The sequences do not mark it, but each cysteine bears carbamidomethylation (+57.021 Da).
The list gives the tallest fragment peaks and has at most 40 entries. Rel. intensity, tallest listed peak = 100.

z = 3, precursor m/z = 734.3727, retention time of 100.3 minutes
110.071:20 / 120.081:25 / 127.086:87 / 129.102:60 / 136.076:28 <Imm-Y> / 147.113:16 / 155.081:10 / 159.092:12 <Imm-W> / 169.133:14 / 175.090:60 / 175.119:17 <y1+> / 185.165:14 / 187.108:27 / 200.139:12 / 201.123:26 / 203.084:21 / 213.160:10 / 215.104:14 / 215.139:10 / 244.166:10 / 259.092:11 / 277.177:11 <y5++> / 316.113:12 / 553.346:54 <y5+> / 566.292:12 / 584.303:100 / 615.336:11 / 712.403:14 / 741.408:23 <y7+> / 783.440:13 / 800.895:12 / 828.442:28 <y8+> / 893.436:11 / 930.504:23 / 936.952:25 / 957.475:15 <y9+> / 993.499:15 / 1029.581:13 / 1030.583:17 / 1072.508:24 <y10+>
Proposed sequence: WVKYEGIGPVDESGMPIAPR (fairly confident)
Mods: none
Mass error: -1.1 ppm
Cleavages seen: 6 of 19
From protein: Vinexin (Sorbs3, Q9R1Z8)
Species: Mus musculus
Precursor neutral mass: 2200.096 Da
Likely interfering peptide: AMEEMNGKDLEGENIEIVFAKPPDQK, charge 4, m/z 733.86; its peaks: y1+ 147.113, b2+ 203.084, y5+ 584.303, y6+ 712.403, y7+ 783.440, y8+ 930.504

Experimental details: The biological source of the sample is Mus musculus. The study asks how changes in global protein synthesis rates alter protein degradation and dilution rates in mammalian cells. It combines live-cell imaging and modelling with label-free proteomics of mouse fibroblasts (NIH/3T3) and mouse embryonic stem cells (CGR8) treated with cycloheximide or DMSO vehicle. enzyme=trypsin. The spectra come from Orbitrap Exploris 480, and fragmentation was by HCD.